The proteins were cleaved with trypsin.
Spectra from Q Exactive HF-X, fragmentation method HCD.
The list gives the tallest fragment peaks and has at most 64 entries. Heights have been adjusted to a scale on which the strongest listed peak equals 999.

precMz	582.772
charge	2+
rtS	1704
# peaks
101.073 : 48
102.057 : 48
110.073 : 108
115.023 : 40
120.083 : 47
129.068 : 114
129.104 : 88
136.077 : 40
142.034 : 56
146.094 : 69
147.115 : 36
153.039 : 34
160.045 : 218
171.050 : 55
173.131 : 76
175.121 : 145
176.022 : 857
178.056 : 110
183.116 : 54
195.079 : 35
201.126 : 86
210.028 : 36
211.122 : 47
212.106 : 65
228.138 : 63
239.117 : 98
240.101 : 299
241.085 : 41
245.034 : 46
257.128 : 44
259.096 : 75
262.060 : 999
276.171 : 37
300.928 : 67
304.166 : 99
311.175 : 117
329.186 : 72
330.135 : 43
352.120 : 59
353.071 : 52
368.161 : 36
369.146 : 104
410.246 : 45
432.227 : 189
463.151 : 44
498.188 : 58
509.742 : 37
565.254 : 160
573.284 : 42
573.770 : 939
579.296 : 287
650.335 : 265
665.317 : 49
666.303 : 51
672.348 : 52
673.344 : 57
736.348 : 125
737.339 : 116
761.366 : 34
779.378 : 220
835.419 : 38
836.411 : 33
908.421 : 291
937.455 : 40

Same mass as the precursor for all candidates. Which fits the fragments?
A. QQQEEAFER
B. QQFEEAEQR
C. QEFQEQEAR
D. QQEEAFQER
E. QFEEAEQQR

D fits best. Tally of matched b and y ions: 4 for A, 4 for B, 1 for C, 8 for D and 1 for E.

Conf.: 0.90
Peak annotations:
175.121: y1
304.166: y2
432.227: y3
579.296: y4
650.335: y5
779.378: y6
908.421: y7
257.128: b2
761.366: y6-H2O
509.742: y8-H2O^2+
239.117: b2-H2O
240.101: b2-NH3
368.161: b3-H2O
369.146: b3-NH3
498.188: b4-NH3
101.073: a1
573.770: precursor-H2O^2+
241.085: int. EE-H2O
259.096: int. EE
330.135: int. EEA
102.057: imm E
120.083: imm F
Apparently also in the isolation window: GAVTVATNM(+15.99)AGR (2+), giving b2 129.068, b3 228.138, b4 329.186, y6 665.317, y7 736.348, y8 835.419